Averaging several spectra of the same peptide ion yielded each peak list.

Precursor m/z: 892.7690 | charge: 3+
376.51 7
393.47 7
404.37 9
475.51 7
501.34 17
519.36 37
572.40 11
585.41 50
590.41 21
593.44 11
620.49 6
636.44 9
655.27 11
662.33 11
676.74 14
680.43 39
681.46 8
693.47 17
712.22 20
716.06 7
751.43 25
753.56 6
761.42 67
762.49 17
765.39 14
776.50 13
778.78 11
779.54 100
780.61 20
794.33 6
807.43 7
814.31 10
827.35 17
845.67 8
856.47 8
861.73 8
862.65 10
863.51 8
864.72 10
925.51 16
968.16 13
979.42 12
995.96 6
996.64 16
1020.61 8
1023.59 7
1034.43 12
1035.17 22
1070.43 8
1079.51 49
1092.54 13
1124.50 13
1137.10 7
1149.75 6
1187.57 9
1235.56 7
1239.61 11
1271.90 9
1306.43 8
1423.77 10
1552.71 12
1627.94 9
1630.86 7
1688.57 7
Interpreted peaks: 404.37 is y3 +TQR | 519.36 is y4 +D | 590.41 is y5 +A | 776.50 is y6 +W | 1023.59 is y8 +C(+57.02)S | 1124.50 is y9 +T | 585.41 is b3 +(+229.16)-ELL | 925.51 is b6 +PGW | 996.64 is b7 +A | 1239.61 is b10 +GGE | 620.49 is b10 2+ | 676.74 is b11 2+ +L | 1423.77 is b12 +A | 1552.71 is b13 +E | 827.35 is b14 2+ +T | 1079.51 is b18 2+ | 1137.10 is b19 2+ +D | 1187.57 is b20 2+ +T | 501.34 is y4-H2O | 572.40 is y5-H2O | 1235.56 is y10-H2O | 1092.54 is b9-H2O | 1035.17 is b17-H2O 2+
Leading candidate: (+229.16)-ELLPGWAGGELAETC(+57.02)SWADTQR
Confidence: 99%
Other contenders: none
Modifications: a TMT 6/10/11-plex tag on the N-terminus and carbamidomethylation on C15; Molecular formula: C114[13C]4H179N30[15N]O38S; Calculated monoisotopic mass: 2675.2853 Da; Explained intensity: 39%; Cleavages seen: 13 of 21; Residues the ladder does not order: E1-L3, P4-W6, G8-E10, C15-S16, Q21-R22

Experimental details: Material from Zea mays was analysed. MS2 fragmentation method: CID. Fragments were measured at unit resolution, so match them within 0.5 m/z.